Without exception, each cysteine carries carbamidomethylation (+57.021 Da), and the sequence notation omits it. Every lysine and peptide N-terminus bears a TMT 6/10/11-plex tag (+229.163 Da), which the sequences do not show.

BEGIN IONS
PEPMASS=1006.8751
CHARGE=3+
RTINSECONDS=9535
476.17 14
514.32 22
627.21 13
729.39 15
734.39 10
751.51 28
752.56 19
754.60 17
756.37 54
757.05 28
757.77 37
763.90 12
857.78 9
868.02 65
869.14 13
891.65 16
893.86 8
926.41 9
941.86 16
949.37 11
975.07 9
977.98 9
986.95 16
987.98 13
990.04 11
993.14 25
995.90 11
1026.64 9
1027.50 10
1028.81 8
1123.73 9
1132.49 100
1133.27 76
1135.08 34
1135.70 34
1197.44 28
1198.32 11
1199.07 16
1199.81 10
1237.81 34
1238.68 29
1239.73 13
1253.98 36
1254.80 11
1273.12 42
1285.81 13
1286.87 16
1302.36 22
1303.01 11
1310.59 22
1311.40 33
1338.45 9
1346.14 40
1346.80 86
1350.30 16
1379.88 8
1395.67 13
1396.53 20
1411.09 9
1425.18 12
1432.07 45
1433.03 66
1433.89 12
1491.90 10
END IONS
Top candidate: VANLEPTAMEVQLRPLFEQFPGFR
Est. probability: 90%
Mods: only the fixed ones
Formula: C136[13C]4H217N34[15N]O37S
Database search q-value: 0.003
Organism: Paratrimastix pyriformis
Neutral mass: 3017.603 Da
Termini: one end was not made by the enzyme
Stretches of unproven order: L4-E5, P6-E10, V11-Q12, L13-R14, P15-L16, F17-E18, P21-R24
Peaks accounted for: 476.17 y4, 514.32 b3, 734.39 y6-NH3, 751.51 y6, 756.37 b5, 757.05 b12(2+), 891.65 b14(2+), 1027.50 y8, 1132.49 y19(2+), 1135.08 b18(2+), 1199.07 b19(2+), 1237.81 y10, 1238.68 y10 13C, 1285.81 b10, 1310.59 y22(2+), 1346.14 y23(2+)

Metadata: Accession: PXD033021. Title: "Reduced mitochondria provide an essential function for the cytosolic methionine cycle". Organism: Paratrimastix pyriformis. The sample: material: cells; tmt channels: differential centrifugation subcellular fractions (LOPIT). Proteolytic enzyme: trypsin. Acquisition: CID on Orbitrap Fusion. MS2 resolution: low (0.5 m/z tolerance).